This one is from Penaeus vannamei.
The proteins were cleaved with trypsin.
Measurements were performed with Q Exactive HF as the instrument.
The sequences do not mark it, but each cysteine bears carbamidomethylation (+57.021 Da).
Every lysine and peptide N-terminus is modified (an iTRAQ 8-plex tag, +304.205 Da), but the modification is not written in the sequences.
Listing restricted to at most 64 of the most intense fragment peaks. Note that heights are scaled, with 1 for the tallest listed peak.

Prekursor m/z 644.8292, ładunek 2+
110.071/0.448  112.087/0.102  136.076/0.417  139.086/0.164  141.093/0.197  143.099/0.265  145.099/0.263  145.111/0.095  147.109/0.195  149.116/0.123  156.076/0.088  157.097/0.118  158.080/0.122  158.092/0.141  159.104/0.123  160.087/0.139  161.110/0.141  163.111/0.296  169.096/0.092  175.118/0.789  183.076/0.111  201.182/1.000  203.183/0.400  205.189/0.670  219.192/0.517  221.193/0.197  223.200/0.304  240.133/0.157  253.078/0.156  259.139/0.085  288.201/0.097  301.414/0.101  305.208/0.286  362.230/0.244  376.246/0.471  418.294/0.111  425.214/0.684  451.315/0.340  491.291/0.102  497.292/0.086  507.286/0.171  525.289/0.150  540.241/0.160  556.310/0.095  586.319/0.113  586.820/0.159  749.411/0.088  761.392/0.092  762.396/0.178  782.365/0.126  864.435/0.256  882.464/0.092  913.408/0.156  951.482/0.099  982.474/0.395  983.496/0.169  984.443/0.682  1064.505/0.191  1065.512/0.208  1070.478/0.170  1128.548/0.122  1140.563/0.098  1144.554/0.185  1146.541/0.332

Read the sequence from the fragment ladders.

A neutral mass of 1287.644 Da follows from the precursor at m/z 644.8292 with charge 2+.

y series, C-terminal end first, starting from the mass of water plus a proton (19.018):
y1 175.118: +156.100 = R
y3 425.214: +250.096 = tentatively S + Y, order unknown
y4 540.241: +115.027 = D
y6 782.365: +242.124 = tentatively E + L/I, order unknown
y7 913.408: +131.043 = M
What is left from the last y ion to MH+: 375.24 = A with the terminal +304.21

b series, read from the N-terminus, beginning at a proton (1.007):
b1 376.246: +375.239 = A with the terminal +304.21
b2 507.286: +131.040 = M
b4 749.411: +242.125 = tentatively E + L/I, order unknown
b5 864.435: +115.024 = D
b6 951.482: +87.047 = S
Last b ion to whole peptide (MH+, less water): 319.16 = tentatively R + Y, order unknown

The complement of y 175.118 lies 163.06 from b 951.482: Y

These steps get as far as AM<gap 242.125>DSYR, leaving the gaps open.

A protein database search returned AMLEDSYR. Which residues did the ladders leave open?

242.125: LE, 242.127 by calculation
Total: 1287.644 Da calculated, 1287.644 Da from the precursor.

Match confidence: 99%
Interpreted peaks: 112.087 immonium R-NH3, 136.076 immonium Y, 158.092 y1-NH3, 175.118 y1, 376.246 b1, 425.214 y3, 507.286 b2, 540.241 y4, 749.411 b4, 782.365 y6, 864.435 b5, 913.408 y7, 951.482 b6